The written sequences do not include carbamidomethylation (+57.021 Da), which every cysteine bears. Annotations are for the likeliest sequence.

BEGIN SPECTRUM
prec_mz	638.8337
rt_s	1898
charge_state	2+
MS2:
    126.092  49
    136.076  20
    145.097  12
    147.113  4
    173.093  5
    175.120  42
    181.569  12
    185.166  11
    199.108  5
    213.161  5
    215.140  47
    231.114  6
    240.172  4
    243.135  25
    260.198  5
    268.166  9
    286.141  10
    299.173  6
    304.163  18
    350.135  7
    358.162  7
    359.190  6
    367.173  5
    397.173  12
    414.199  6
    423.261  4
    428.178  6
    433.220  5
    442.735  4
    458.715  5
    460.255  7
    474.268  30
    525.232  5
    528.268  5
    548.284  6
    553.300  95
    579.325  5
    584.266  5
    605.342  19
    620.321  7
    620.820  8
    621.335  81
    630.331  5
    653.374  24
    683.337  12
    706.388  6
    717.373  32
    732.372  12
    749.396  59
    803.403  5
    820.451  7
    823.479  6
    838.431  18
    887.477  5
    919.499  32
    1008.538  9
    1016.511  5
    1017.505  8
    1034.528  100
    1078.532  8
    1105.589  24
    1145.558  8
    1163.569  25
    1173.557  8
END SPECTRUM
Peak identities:
175.120 y1 +R
304.163 y2 +E
474.268 y3 +K[Acetyl]
621.335 y4 +F
749.396 y5 +Q
919.499 y6 +K[Acetyl]
460.255 y6++
1034.528 y7 +D
1163.569 y8 +E
243.135 b2 +LE
358.162 b3 +D
528.268 b4 +K[Acetyl]
803.403 b6 +QF
732.372 y5-NH3
1016.511 y7-H2O
1017.505 y7-NH3
1145.558 y8-H2O
215.140 a2
286.141 int. DK[Acetyl]
299.173 int. K[Acetyl]Q
414.199 int. DK[Acetyl]Q
126.092 immonium K(ac)-NH3
Top candidate: LEDK[Acetyl]QFK[Acetyl]ER (confidence 90%)
Theoretical neutral mass: 1275.6459 Da; Share of listed intensity explained: 55%; Source protein: rRNA-processing protein CGR1 (CGR1, P53188); Residues: 52-60; Neutral mass: 1275.653 Da

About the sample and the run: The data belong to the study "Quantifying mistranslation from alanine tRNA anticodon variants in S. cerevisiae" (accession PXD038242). Species sampled: Saccharomyces cerevisiae. Experimental condition: material: cells; medium: medium lacking leucine and uracil. Proteins were subjected to digestion with trypsin. These are HCD spectra acquired on Orbitrap Eclipse.